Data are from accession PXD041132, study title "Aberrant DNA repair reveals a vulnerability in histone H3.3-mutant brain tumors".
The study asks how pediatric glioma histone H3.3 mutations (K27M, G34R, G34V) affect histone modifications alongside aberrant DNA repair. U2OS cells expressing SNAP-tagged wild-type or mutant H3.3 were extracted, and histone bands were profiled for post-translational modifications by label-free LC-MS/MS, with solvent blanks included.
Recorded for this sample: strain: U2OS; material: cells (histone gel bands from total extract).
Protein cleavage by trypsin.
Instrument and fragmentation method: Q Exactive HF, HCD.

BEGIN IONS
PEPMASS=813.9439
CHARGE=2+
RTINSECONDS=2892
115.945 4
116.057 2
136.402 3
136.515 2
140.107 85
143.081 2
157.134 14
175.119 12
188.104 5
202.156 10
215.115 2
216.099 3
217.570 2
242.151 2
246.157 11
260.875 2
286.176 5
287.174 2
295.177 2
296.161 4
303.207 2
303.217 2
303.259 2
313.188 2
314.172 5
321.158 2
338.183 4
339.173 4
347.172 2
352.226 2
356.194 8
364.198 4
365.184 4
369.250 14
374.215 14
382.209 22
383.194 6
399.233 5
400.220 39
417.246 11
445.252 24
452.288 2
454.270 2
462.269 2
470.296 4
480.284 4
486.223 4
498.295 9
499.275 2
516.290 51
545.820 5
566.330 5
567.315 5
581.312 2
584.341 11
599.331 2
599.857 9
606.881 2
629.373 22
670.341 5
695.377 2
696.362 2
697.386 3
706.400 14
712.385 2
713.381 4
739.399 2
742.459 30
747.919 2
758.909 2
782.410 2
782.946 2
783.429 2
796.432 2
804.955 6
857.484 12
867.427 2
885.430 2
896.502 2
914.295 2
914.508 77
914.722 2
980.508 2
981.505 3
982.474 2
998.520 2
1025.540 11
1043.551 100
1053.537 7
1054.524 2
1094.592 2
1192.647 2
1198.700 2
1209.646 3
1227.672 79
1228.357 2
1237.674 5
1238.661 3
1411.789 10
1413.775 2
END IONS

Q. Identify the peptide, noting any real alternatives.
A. NTK[Propionyl]K[Propionyl]EGDLIAAQAR, 90%

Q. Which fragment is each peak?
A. 143.081: int(AA), 175.119: y(1), 188.104: a(2), 216.099: b(2), 246.157: y(2), 286.176: int(TK[Propionyl]), 296.161: int(K[Propionyl]E-H2O), 314.172: int(K[Propionyl]E), 369.250: int(K[Propionyl]K[Propionyl]), 374.215: y(3), 382.209: b(3)-H2O, 383.194: b(3)-NH3, 400.220: b(3), 445.252: y(4), 452.288: int(TK[Propionyl]K[Propionyl]-H2O), 470.296: int(TK[Propionyl]K[Propionyl]), 480.284: int(K[Propionyl]K[Propionyl]E-H2O), 486.223: int(K[Propionyl]EGD), 498.295: int(K[Propionyl]K[Propionyl]E), 516.290: y(5), 566.330: b(4)-H2O, 567.315: b(4)-NH3, 584.341: b(4), 629.373: y(6), 695.377: b(5)-H2O, 696.362: b(5)-NH3, 706.400: y(12)++, 713.381: b(5), 742.459: y(7), 747.919: y(13)-H2O++, 857.484: y(8), 867.427: b(7)-H2O, 885.430: b(7), 896.502: y(9)-H2O, 914.508: y(9), 980.508: b(8)-H2O, 998.520: b(8), 1025.540: y(10)-H2O, 1043.551: y(10), 1227.672: y(11), 1411.789: y(12)

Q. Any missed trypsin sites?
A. The peptide contains none.